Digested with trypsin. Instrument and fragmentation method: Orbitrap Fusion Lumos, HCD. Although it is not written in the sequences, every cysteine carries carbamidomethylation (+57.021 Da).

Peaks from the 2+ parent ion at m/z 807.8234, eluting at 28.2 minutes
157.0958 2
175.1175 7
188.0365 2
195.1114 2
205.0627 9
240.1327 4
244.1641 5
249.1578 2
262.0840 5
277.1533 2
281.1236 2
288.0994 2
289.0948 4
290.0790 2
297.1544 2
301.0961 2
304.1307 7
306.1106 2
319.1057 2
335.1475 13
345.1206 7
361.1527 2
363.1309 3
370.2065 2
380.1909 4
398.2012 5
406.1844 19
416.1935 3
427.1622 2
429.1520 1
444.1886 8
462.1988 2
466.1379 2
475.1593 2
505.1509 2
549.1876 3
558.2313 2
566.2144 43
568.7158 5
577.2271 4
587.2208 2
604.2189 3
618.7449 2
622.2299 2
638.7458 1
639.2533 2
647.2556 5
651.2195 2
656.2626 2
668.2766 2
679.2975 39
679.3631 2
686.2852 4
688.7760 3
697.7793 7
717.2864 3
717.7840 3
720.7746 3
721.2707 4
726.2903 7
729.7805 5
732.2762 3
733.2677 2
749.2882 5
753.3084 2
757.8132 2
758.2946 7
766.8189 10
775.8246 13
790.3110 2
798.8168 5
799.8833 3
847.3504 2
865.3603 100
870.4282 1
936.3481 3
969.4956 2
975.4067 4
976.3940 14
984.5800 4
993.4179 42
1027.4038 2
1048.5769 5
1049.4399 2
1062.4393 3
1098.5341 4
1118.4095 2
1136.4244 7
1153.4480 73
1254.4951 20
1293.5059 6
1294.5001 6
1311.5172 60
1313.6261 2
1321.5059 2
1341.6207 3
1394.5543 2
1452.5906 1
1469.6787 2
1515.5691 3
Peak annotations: y(1) +R 175.1175, y(2) +C 335.1475, y(3) +A 406.1844, y(4) +C 566.2144, y(5) +L 679.2975, y(7) +GE 865.3603, y(8) +Q 993.4179, y(9) +C 1153.4480, y(9)^2 577.2271, y(10) +T 1254.4951, y(11) +G 1311.5172, y(11)^2 656.2626, y(12)^2 +M[Oxidation] 729.7805, y(13) +G 1515.5691, y(13)^2 758.2946, b(2) +VG 157.0958, b(3) +M[Oxidation] 304.1307, b(4) +G 361.1527, b(5) +T 462.1988, b(6) +C 622.2299, b(9) +QGE 936.3481, b(10) +L 1049.4399, y(4)-NH3 549.1876, y(7)-H2O 847.3504, y(8)-H2O 975.4067, y(8)-NH3 976.3940, y(9)-NH3 1136.4244, y(9)-NH3^2 568.7158, y(10)-H2O^2 618.7449, y(11)-H2O 1293.5059, y(11)-NH3 1294.5001, y(11)-H2O^2 647.2556, y(12)-CH4SO 1394.5543, y(12)-CH4SO^2 697.7793, y(12)-H2O^2 720.7746, y(12)-NH3^2 721.2707, y(13)-CH4SO^2 726.2903, y(13)-H2O^2 749.2882, b(3)-CH4SO 240.1327, b(4)-CH4SO 297.1544, b(5)-CH4SO 398.2012, b(5)-H2O 444.1886, b(6)-CH4SO 558.2313, b(6)-H2O 604.2189, b(7)-CH4SO 686.2852, b(7)-H2O 732.2762, prec-CH4SO^2 775.8246, prec-H2O^2 798.8168, int(GM[Oxidation]) 205.0627, int(TC) 262.0840, int(M[Oxidation]GT-H2O) 288.0994, int(CQ) 289.0948, int(GTC-H2O) 301.0961, int(M[Oxidation]GT) 306.1106, int(GTC) 319.1057, int(GM[Oxidation]GT) 363.1309, int(M[Oxidation]GTC) 466.1379, int(CQGE) 475.1593
Interpretation: VGM[Oxidation]GTCQGELCACR
Certainty: 0.99
Modified residues: oxidation on M3
Matched intensity: 85%
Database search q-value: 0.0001
Stretches of unproven order: G8-E9